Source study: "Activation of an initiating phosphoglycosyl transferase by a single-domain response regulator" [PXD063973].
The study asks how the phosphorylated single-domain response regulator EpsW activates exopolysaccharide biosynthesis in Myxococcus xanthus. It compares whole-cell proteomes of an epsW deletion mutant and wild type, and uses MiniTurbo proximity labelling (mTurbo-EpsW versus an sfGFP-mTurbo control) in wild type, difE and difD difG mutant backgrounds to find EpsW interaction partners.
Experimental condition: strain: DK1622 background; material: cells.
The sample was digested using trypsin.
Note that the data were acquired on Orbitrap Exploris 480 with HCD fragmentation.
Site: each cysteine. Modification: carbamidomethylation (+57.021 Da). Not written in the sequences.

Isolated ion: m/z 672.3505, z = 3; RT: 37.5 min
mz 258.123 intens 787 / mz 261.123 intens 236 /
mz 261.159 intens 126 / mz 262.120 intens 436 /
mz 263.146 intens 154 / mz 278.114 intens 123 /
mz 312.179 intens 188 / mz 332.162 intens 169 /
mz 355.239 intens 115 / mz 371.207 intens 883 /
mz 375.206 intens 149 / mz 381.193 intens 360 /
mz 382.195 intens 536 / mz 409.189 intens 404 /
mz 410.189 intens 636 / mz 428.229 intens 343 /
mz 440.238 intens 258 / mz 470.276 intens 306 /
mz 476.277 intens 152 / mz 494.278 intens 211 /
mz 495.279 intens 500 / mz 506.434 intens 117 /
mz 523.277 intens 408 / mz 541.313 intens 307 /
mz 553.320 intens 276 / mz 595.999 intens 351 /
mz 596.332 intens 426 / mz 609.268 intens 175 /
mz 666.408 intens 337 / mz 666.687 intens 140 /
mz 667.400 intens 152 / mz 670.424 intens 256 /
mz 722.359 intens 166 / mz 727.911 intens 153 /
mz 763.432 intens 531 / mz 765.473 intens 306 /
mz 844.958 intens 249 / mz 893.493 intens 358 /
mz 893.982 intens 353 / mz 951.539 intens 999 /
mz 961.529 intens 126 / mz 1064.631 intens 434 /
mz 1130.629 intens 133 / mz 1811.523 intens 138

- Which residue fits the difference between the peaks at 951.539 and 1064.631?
  Taking the difference yields 113.092, in agreement with leucine or isoleucine (L/I), residue mass 113.084.

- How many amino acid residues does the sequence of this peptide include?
  Length: 17 residues.

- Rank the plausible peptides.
  DNPYAYNLIGEVLLQHR (99%)

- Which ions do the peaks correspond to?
  y(2) (312.179), y(3) (440.238), y(4) (553.320), y(5) (666.408), y(6) (765.473), y(8) (951.539), y(8)^2+ (476.277), y(9) (1064.631), y(12)^2+ (727.911), y(13)^2+ (763.432), y(14)^2+ (844.958), y(15)^2+ (893.493), y(15)^3+ (595.999), p-NH3^3+ (666.687), internal PYA (332.162), internal PYAYN (609.268), y(15)^3+ 13C (596.332)